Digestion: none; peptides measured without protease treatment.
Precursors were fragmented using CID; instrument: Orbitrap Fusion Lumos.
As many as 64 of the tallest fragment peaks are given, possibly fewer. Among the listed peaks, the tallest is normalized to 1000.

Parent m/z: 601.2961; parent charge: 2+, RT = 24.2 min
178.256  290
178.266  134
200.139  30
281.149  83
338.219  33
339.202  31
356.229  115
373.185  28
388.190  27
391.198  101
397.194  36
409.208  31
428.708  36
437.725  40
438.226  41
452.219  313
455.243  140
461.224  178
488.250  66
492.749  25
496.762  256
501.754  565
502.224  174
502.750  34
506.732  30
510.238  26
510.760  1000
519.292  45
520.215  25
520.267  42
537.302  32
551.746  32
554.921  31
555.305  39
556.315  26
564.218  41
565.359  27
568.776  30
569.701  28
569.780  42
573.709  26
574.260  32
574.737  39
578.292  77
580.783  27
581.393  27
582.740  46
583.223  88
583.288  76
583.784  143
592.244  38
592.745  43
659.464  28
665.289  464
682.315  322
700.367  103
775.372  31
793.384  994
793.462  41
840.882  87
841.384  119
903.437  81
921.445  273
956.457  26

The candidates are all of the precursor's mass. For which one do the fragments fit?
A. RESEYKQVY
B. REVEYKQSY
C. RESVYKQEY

The answer is A, RESEYKQVY. For the b and y ions, the match counts are 12 for A, 1 for B and 2 for C.

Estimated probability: 0.99
Marked peaks: 281.149 is y2 | 356.229 is int KQV | 373.185 is b3 | 388.190 is b6-H2O(2+) | 391.198 is y3-H2O | 397.194 is b6(2+) | 409.208 is y3 | 452.219 is b7-H2O(2+) | 461.224 is b7(2+) | 501.754 is b8-H2O(2+) | 502.224 is b4 | 510.760 is b8(2+) | 519.292 is y4-H2O | 537.302 is y4 | 665.289 is b5 | 700.367 is y5 | 775.372 is b6-H2O | 793.384 is b6 | 903.437 is b7-H2O | 921.445 is b7